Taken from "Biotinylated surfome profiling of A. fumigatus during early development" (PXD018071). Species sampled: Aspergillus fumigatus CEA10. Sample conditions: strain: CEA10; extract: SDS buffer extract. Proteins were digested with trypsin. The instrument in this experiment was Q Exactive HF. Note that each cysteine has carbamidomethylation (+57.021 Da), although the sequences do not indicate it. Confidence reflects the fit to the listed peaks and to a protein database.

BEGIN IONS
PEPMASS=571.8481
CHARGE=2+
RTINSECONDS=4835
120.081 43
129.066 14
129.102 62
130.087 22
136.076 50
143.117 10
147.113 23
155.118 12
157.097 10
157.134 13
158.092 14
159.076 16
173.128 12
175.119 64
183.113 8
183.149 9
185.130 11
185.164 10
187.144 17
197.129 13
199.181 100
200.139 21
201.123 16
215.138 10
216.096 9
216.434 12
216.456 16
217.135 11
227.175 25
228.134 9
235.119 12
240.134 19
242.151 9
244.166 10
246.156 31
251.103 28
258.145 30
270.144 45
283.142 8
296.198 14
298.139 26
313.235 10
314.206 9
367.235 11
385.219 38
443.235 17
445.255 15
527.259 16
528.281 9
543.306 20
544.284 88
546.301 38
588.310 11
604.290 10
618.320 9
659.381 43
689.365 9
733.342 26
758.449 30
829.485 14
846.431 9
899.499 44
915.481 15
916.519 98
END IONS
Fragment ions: 158.092: y1-17 | 175.119: y1 | 199.181: a2 | 227.175: b2 | 240.134: internal-SAV-18 | 258.145: internal-SAV | 296.198: b3-18 | 314.206: b3 | 367.235: b4-18 | 445.255: y4 | 528.281: y5-18 | 546.301: y5 | 659.381: y6 | 758.449: y7 | 829.485: y8 | 899.499: y9-17 | 916.519: y9
Possible identities:
* LISAVLTGVNR (confident)
PTMs: none; Elemental formula: C50H91N15O15; Intensity explained: 39%; Backbone bonds with an ion: 7 of 10; Protein match: Uncharacterized protein (KXV57_008685, A0A229WLA5); Organism: Aspergillus fumigatus; Observed mass: 1141.682 Da; Residues the ladder does not order: G8-N10